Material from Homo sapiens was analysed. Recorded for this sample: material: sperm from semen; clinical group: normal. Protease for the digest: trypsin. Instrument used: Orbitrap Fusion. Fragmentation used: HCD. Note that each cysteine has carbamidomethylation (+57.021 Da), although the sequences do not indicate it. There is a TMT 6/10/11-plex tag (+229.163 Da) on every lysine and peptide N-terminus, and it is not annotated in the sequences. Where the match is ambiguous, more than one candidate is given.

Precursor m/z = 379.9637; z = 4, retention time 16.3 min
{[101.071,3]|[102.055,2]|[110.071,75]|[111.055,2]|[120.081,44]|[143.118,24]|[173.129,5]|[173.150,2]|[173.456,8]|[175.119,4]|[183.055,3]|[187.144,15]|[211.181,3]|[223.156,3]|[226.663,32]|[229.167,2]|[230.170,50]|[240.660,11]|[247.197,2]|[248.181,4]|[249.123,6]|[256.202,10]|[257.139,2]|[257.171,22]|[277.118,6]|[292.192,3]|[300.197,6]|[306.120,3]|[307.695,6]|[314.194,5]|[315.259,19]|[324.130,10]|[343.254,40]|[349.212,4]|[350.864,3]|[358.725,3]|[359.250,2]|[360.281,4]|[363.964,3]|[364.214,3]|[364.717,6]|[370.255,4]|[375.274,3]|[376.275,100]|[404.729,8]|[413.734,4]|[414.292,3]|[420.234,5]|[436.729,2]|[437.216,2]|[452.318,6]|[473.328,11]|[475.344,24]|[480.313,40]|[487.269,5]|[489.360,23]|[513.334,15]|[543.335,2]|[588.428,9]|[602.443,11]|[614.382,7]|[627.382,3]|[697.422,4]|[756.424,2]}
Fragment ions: 376.275 is y1; 110.071 is imm H; 230.170 is whole tag; 120.081 is imm F; 343.254 is b1; 480.313 is b2; 257.171 is y2++; 315.259 is a1; 513.334 is y2; 240.660 is b2++; 614.382 is y3; 307.695 is y3++; 249.123 is internal-FE-CO; 452.318 is a2; 277.118 is internal-FE; 314.194 is b3++; 697.422 is y4-CH4SO; 363.964 is parent-CH4SO++++; 364.214 is parent-CH4SO++++ isotope; 627.382 is b3; 102.055 is imm E; 756.424 is b4; 359.250 is y1-NH3; 437.216 is y5-NH3++; 436.729 is y5-H2O++
Peptide call: LHFEM(+15.99)THK (confident)
Mods: oxidation on M5; Calculated mass: 1515.8274 Da; Precursor mass error: -1.1 ppm; Explained intensity: 63%; Bond coverage: 7 of 7; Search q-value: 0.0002; Protein match: A-kinase anchor protein 3 (AKAP3, O75969); Precursor neutral mass: 1515.826 Da; Order taken from the database: none